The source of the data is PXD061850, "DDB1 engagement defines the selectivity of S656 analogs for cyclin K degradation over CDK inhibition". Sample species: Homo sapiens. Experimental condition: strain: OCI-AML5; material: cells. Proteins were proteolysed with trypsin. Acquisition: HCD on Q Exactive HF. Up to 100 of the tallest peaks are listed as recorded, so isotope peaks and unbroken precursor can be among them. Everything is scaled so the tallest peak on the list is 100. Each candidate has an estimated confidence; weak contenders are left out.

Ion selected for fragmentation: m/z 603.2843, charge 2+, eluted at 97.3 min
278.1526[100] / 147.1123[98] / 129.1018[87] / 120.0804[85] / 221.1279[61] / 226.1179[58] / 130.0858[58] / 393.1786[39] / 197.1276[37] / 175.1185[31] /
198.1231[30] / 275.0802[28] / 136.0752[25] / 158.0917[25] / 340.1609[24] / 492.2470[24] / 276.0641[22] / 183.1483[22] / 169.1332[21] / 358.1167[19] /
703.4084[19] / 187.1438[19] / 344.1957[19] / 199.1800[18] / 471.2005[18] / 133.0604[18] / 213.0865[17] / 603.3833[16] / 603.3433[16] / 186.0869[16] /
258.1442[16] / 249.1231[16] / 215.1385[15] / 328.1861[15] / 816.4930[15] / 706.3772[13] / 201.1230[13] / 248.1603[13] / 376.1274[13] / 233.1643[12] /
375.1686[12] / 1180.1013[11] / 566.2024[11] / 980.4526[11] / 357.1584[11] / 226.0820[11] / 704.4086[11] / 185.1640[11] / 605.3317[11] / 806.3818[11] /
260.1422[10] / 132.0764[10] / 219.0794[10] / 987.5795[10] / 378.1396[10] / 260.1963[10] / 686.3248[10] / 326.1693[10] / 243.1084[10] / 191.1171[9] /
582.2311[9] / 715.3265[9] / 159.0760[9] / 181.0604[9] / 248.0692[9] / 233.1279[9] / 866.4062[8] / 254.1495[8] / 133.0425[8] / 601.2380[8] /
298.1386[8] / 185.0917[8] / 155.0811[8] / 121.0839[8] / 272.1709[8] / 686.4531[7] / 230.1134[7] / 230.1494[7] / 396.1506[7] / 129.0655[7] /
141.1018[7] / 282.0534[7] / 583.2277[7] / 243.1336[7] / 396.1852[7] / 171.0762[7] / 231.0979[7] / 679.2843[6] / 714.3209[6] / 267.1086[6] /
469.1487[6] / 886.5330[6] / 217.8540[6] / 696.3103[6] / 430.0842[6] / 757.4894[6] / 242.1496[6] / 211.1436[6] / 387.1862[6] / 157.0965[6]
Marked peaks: 129.1018 -> y1-H2O | 130.0858 -> y1-NH3 | 133.0425 -> imm C(cam) | 147.1123 -> y1 | 198.1231 -> a2 | 226.1179 -> b2 | 260.1422 -> y2-H2O | 278.1526 -> y2 | 328.1861 -> internal LVD | 340.1609 -> b3 | 358.1167 -> internal NC[Carbamidomethyl]T-H2O | 375.1686 -> y3-H2O | 376.1274 -> internal NC[Carbamidomethyl]T | 393.1786 -> y3 | 492.2470 -> y4 | 601.2380 -> b5 | 605.3317 -> y5 | 686.3248 -> a6 | 696.3103 -> b6-H2O | 706.3772 -> y6 | 714.3209 -> b6 | 866.4062 -> y7 | 980.4526 -> y8
Peptide call: PQNC[Carbamidomethyl]TLVDMK
How sure: 0.99
Alternatives: -
Chemical formula: C49H84N14O17S2
Bonds covered: 8 of 9
Organism: Homo sapiens
Order taken from the database: P1-Q2